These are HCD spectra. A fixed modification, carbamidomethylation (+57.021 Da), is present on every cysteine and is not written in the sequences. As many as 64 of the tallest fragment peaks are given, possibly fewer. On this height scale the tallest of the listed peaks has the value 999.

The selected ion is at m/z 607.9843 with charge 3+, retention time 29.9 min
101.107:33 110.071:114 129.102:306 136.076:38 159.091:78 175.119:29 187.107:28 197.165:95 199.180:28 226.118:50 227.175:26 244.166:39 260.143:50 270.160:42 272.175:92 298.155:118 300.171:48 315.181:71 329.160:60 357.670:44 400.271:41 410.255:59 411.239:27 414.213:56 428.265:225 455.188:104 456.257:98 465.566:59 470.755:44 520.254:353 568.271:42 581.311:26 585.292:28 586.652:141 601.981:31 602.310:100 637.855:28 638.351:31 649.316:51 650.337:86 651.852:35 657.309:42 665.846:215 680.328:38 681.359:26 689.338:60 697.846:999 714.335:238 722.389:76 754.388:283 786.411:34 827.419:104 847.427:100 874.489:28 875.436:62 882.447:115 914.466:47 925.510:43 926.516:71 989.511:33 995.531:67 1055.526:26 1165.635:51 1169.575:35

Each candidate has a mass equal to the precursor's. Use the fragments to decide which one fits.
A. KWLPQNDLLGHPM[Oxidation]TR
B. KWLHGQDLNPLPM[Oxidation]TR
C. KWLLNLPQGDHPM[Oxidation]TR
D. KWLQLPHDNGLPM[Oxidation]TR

Result: A, KWLPQNDLLGHPM[Oxidation]TR.

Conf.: 99%
Peaks accounted for: 101.107 is a1, 110.071 is immonium H, 159.091 is immonium W, 175.119 is y1, 199.180 is int LL-28, 226.118 is int PQ, 227.175 is int LL, 272.175 is int WL-28, 298.155 is b2-17, 300.171 is int WL, 315.181 is b2, 329.160 is y5(2+), 357.670 is y6(2+), 400.271 is a3, 410.255 is b3-18, 411.239 is b3-17, 414.213 is y7(2+), 428.265 is b3, 455.188 is int PQND, 456.257 is y4-64, 465.566 is y12(3+), 470.755 is y8(2+), 520.254 is y4, 568.271 is int PQNDL, 585.292 is y10(2+), 586.652 is precursor-64(3+), 601.981 is precursor-18(3+), 602.310 is precursor-17(3+), 649.316 is y11(2+), 650.337 is y6-64, 651.852 is b11(2+), 657.309 is y5, 665.846 is y12-64(2+), 681.359 is int PQNDLL, 689.338 is y12-17(2+), 697.846 is y12(2+), 714.335 is y6, 722.389 is y13-64(2+), 754.388 is y13(2+), 827.419 is y7, 847.427 is y14(2+), 882.447 is b7, 995.531 is b8, 1055.526 is y9, 1165.635 is b10, 1169.575 is y10